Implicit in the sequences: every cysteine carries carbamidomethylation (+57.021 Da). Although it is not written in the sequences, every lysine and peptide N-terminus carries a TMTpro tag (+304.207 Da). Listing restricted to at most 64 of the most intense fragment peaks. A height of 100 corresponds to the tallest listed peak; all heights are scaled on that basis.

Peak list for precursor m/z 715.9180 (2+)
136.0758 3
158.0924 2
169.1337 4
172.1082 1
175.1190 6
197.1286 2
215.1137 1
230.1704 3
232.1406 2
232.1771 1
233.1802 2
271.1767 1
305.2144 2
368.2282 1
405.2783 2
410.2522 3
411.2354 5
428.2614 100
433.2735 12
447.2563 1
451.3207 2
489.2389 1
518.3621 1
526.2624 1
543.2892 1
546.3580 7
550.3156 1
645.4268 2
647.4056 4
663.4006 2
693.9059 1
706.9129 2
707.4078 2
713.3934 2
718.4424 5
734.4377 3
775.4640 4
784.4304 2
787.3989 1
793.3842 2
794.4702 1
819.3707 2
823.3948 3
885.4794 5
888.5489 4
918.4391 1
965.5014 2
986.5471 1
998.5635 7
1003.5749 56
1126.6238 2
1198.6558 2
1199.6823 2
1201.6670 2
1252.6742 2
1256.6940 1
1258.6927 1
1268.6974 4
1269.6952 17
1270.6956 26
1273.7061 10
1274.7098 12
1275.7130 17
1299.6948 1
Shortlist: {"QITAGLDPVGR": "99%"}
Mods: only the fixed ones; Chemical formula: C56[13C]7H108N16[15N]2O19; Calculated mass: 1429.8214 Da; Share of listed intensity explained: 65%; Residues the ladder does not order: P8-V9
Peak identities:
| m/z | ion |
|---|---|
| 175.1190 | y1+ |
| 232.1406 | y2+ |
| 428.2614 | y4+ |
| 543.2892 | y5+ |
| 713.3934 | y7+ |
| 784.4304 | y8+ |
| 885.4794 | y9+ |
| 998.5635 | y10+ |
| 433.2735 | b1+ |
| 546.3580 | b2+ |
| 647.4056 | b3+ |
| 718.4424 | b4+ |
| 775.4640 | b5+ |
| 888.5489 | b6+ |
| 1003.5749 | b7+ |
| 158.0924 | y1-NH3+ |
| 215.1137 | y2-NH3+ |
| 410.2522 | y4-H2O+ |
| 411.2354 | y4-NH3+ |
| 526.2624 | y5-NH3+ |
| 986.5471 | b7-NH3+ |
| 405.2783 | a1+ |
| 518.3621 | a2+ |
| 706.9129 | p-H2O++ |
| 707.4078 | p-NH3++ |
| 169.1337 | int. PV-CO |
| 197.1286 | int. PV |
| 305.2144 | intact tag |

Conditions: The specimen is from Mus musculus. Sample conditions: extract: streptavidin-enriched biotinylated proteins; fraction: fraction 6. Protease used: trypsin. The peptide ions were fragmented by HCD.